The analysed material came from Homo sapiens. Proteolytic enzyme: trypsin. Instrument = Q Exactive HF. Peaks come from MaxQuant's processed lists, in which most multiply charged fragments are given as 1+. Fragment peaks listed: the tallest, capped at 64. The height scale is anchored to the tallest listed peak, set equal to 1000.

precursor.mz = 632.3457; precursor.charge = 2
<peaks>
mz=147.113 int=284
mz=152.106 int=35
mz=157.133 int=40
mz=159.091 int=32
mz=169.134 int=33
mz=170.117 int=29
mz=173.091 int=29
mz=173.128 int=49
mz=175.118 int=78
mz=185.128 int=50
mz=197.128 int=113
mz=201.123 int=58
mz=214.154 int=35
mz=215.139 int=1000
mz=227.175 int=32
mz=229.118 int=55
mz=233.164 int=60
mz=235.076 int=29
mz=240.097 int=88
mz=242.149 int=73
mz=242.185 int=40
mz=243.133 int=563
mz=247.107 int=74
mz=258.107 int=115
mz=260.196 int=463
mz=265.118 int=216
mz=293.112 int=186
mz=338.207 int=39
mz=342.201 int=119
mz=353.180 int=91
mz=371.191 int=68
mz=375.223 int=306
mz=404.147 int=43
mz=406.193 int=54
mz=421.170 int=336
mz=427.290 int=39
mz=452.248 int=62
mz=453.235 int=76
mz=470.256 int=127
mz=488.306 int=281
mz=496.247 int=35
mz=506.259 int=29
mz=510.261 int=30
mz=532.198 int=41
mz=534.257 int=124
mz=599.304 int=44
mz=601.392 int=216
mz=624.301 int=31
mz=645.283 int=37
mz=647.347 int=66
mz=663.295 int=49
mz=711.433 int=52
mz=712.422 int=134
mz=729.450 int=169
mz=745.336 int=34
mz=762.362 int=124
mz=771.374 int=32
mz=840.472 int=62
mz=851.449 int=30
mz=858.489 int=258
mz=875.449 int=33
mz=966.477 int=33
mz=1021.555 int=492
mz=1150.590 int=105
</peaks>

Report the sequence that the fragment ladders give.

The precursor sits at m/z 632.3457 with charge 2+, so the neutral mass is 1262.677 Da.

From a start of water plus a proton (19.018), the y ions read from the C-terminal end:
y1 147.113: +128.095 = K
y2 260.196: +113.083 = L/I
y3 375.223: +115.027 = D
y4 488.306: +113.083 = L/I
y5 601.392: +113.086 = L/I
y6 729.450: +128.058 = Q
y7 858.489: +129.039 = E
y8 1021.555: +163.066 = Y
y9 1150.590: +129.035 = E
Difference between MH+ and the last y ion: 113.09 = L/I

From a start of one proton (1.007), the b ions read from the N-terminal end:
b2 243.133: +242.126 = possibly E + L/I, or K + N (order not shown)
b3 406.193: +163.060 = Y
b5 663.295: +257.102 = possibly A + W, or E + Q (order not shown)

LEYEQLLDIK is the matched peptide, and its calculated mass is 1262.676 Da. Telling L from I takes more than these masses.

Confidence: very strong, 99%
Annotation: 147.113 y1, 201.123 int(LD-CO), 214.154 int(QL-CO), 215.139 a2, 227.175 int(LL), 229.118 int(LD), 240.097 int(EQ-H2O), 242.149 int(QL), 242.185 y2-H2O, 243.133 b2, 258.107 int(EQ), 260.196 y2, 265.118 int(EY-CO), 293.112 int(EY), 342.201 int(LLD), 353.180 int(EQL-H2O), 371.191 int(EQL), 375.223 y3, 406.193 b3, 421.170 int(YEQ), 488.306 y4, 534.257 int(YEQL), 601.392 y5, 645.283 b5-H2O, 663.295 b5, 711.433 y6-H2O, 712.422 y6-NH3, 729.450 y6, 858.489 y7, 1021.555 y8, 1150.590 y9